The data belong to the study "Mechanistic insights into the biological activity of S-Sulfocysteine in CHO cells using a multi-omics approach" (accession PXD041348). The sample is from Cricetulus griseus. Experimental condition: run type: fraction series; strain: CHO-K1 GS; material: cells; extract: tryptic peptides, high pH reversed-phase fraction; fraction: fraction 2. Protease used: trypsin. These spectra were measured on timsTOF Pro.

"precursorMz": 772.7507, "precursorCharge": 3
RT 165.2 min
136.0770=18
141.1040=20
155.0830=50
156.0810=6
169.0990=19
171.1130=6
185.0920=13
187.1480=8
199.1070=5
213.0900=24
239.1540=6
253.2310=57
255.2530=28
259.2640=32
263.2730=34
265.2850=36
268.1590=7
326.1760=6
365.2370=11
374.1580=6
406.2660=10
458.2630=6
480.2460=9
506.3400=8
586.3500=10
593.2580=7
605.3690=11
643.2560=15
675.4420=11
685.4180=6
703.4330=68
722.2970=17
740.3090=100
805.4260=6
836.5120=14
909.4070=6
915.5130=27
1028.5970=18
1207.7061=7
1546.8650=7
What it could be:
* [+304.2071]-TPTVPDLPGLLPAPPDGPEE (confidence 0.90)
Elemental formula: C99[13C]7H167N21[15N]2O34
Error: +3.5 ppm
Bond coverage: 7 of 19
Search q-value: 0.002
Precursor neutral mass: 2315.230 Da
Ion assignments:
y3 +PEE 374.1580
y6 +PDG 643.2560
y7 +P 740.3090
b1 +[+304.2071]-T 406.2660
b4 +PTV 703.4330
b6 +PD 915.5130
b7 +L 1028.5970
y7-H2O 722.2970
b3-H2O 586.3500
b4-H2O 685.4180
a4 675.4420
int. PDLPG 480.2460
int. PPDGPE 593.2580